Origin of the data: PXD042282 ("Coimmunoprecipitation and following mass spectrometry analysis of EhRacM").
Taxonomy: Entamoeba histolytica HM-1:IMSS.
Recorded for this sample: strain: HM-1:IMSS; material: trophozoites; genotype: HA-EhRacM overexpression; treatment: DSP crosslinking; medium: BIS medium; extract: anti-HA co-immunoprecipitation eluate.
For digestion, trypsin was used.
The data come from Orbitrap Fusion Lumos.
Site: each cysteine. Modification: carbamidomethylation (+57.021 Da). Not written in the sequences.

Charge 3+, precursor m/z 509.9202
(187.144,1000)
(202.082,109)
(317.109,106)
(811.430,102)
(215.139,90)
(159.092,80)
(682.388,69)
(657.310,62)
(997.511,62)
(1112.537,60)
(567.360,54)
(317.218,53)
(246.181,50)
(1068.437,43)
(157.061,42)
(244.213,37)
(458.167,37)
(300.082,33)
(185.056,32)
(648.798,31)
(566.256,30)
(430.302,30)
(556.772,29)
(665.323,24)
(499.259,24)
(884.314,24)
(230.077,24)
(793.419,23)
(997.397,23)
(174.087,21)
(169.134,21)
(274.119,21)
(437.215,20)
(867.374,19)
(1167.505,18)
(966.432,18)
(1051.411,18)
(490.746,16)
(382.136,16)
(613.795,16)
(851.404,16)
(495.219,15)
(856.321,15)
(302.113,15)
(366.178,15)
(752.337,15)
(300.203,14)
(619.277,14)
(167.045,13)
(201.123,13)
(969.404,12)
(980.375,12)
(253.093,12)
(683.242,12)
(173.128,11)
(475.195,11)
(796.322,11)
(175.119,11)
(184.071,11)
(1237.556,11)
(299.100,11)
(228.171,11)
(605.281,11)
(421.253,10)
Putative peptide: TISNDWEDHLAVK, probability 0.99
Modified residues: none
Formula: C67H102N18O23
Monoisotopic mass: 1526.7365 Da
Explained intensity: 80%
Backbone bonds with an ion: 10 of 12
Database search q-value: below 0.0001
Precursor neutral mass: 1526.739 Da
Fragment ions: 159.092 -> imm. W, 173.128 -> internal-IS-CO, 174.087 -> internal-SN-CO, 184.071 -> internal-SN-H2O, 187.144 -> a2, 201.123 -> internal-IS, 202.082 -> internal-SN, 215.139 -> b2, 228.171 -> y2-H2O, 230.077 -> internal-ND, 246.181 -> y2, 253.093 -> internal-DH, 274.119 -> internal-DW-CO, 299.100 -> internal-SND-H2O, 302.113 -> internal-DW, 317.109 -> internal-SND, 317.218 -> y3, 366.178 -> internal-DHL, 382.136 -> internal-EDH, 421.253 -> internal-HLAV, 430.302 -> y4, 437.215 -> internal-DHLA, 490.746 -> y8-NH3++, 495.219 -> internal-EDHL, 499.259 -> y8++, 556.772 -> y9++, 567.360 -> y5, 605.281 -> y10-NH3++, 613.795 -> y10++, 648.798 -> y11-NH3++, 657.310 -> y11++, 682.388 -> y6, 793.419 -> y7-H2O, 811.430 -> y7, 997.511 -> y8, 1112.537 -> y9